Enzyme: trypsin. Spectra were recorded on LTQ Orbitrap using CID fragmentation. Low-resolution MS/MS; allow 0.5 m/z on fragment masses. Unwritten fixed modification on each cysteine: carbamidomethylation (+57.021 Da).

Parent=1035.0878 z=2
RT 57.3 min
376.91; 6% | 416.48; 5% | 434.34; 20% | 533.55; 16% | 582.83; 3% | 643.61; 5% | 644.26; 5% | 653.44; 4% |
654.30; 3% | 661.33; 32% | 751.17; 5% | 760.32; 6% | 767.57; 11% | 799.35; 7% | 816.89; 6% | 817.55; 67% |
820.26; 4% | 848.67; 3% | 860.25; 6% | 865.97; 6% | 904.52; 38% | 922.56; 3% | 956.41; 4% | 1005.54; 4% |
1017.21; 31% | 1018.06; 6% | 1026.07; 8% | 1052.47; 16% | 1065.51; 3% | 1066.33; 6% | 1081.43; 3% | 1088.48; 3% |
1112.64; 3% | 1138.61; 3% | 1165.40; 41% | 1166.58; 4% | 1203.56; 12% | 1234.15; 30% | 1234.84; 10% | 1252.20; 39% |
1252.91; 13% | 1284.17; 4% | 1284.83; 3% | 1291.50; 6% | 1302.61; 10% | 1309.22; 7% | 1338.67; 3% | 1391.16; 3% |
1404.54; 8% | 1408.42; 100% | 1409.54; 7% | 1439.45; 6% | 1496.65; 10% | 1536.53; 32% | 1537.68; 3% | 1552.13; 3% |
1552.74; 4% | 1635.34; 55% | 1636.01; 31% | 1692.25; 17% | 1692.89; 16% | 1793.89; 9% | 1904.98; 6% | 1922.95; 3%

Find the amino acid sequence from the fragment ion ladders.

Precursor record: m/z 1035.0878 | charge 2+ | neutral mass 2068.161 Da.

From a start of water plus a proton (19.018), the y ions read from the C-terminal end:
y(n) 434.34: +415.32 = a gap of unknown composition
y(n) 533.55: +99.21 = V
y(n) 661.33: +127.78 = K/Q
y(n) 760.32: +98.99 = V
y(n) 817.55: +57.23 = G
y(n) 904.52: +86.97 = S
y(n) 1017.21: +112.69 = L/I
y(n) 1088.48: +71.27 = A
y(n) 1203.56: +115.08 = D
y(n) 1302.61: +99.05 = V
MH+ - last y ion: 766.56 = a gap of unknown composition

The b ladder begins at 1.007 (a proton) and is read from the N-terminus:
b(n) 767.57: +766.56 = a gap of unknown composition
b(n) 1052.47: +284.90 = perhaps E + R, or V + W (order unknown)
b(n) 1165.40: +112.93 = L/I
b(n) 1252.91: +87.51 = S
b(n) 1536.53: +283.62 = perhaps H + M(+15.99), or P + W (order unknown)
b(n) 1636.01: +99.48 = V
b(n) 1692.89: +56.88 = G
b(n) 1793.89: +101.00 = T
b(n) 1922.95: +129.06 = E
Subtract the last b ion from the whole peptide (MH+, less water): 128.21 = K/Q

So far the sequence reads (766.56 Da)VDALSGV(K/Q)VGTE(K/Q), with masses in place of the unread parts. L is written for L/I.

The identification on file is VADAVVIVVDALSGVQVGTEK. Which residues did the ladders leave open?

- VADAVVIV: calculated 766.459, observed 766.56
Peptide mass: 2068.142 Da (calculated).

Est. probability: 90%
Ions assigned: {"434.34": "y4", "533.55": "y5", "644.26": "y6-17", "661.33": "y6", "760.32": "y7", "767.57": "b8", "799.35": "y8-18", "817.55": "y8", "904.52": "y9", "1017.21": "y10", "1018.06": "y10 iso1", "1026.07": "precursor-18^2", "1052.47": "b11", "1088.48": "y11", "1165.40": "b12", "1166.58": "b12 iso1", "1203.56": "y12", "1234.84": "b13-18", "1252.91": "b13", "1302.61": "y13", "1496.65": "y15-18", "1536.53": "b16", "1537.68": "b16 iso1", "1636.01": "b17", "1692.89": "b18", "1793.89": "b19", "1904.98": "b20-18", "1922.95": "b20"}